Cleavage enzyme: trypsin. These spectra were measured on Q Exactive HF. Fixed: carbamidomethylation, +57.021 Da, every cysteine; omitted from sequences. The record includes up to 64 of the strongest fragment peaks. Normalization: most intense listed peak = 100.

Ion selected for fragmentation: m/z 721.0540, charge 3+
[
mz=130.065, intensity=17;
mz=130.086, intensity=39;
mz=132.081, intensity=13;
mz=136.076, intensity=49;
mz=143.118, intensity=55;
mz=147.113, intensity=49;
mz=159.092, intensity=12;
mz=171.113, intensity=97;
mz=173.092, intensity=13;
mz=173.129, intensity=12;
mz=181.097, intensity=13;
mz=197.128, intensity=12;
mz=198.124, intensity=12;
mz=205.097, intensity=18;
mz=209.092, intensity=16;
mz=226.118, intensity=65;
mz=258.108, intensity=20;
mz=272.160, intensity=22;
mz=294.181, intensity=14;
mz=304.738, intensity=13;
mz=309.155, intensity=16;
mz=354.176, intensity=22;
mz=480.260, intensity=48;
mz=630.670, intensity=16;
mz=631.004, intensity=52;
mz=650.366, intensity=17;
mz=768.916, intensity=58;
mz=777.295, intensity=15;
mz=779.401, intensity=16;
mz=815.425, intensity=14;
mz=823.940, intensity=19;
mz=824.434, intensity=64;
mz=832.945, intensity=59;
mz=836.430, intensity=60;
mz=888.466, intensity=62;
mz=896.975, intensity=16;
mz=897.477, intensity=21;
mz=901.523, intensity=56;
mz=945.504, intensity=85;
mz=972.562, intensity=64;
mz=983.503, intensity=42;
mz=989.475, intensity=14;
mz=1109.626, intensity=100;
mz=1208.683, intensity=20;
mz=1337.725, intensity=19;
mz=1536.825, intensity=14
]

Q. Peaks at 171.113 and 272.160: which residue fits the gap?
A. The spacing comes out at 101.047. That corresponds to threonine (T), residue mass 101.048.

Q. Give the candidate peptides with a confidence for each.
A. VATPQQAQEVHAALRDWLK, probability 99%

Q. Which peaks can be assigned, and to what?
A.
1109.63	y9
171.11	b2
945.50	y16++
226.12	int PQ
972.56	y8
888.47	y15-NH3++
832.95	y14++
768.92	y13++
901.52	y7
143.12	a2
147.11	y1
130.09	y1-NH3
272.16	b3
354.18	int PQQ
897.48	y15++ iso1
1208.68	y10
258.11	int QE
1337.73	y11
823.94	y14-H2O++
896.98	y15++
630.67	y16+++
1536.83	y13
173.09	int AT
159.09	immonium W
198.12	int PQ-CO